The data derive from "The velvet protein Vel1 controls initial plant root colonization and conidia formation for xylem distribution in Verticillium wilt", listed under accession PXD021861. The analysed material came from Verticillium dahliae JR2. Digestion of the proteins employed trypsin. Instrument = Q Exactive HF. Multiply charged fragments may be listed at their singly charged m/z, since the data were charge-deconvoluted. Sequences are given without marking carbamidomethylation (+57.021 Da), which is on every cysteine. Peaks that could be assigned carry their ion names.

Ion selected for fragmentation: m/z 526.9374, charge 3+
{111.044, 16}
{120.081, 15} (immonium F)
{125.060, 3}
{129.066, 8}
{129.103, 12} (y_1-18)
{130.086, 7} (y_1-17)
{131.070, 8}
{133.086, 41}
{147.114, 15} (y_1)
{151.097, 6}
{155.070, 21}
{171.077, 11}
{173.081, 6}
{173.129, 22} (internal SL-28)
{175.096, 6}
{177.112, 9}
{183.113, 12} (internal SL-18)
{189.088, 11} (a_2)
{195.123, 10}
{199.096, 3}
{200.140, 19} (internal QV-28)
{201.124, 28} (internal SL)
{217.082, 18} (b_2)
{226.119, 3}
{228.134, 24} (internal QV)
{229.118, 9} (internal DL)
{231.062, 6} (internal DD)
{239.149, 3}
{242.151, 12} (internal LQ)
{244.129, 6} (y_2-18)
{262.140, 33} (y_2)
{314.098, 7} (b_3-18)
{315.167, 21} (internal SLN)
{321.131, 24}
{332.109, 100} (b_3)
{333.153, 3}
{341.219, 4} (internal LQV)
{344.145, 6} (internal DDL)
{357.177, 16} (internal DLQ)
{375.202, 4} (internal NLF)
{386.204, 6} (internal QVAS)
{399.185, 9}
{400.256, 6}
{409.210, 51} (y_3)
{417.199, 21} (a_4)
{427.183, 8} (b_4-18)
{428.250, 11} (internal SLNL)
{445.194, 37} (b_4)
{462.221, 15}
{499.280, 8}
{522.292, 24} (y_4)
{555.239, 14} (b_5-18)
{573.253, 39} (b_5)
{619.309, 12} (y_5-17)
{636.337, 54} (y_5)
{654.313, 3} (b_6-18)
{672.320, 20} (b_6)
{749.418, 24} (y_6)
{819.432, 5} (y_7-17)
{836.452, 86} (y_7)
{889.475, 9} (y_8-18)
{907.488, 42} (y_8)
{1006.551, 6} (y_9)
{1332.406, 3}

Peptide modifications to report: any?
No modification to report.

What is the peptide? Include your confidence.
TDDLQVASLNLFDK (99%)

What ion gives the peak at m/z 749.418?
At m/z 749.418 the ion is y_6, which denotes the last 6 residues (LNLFDK), charge 1+.

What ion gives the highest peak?
The peak at m/z 332.109 is b_3: the first 3 residues (TDD), charge 1+.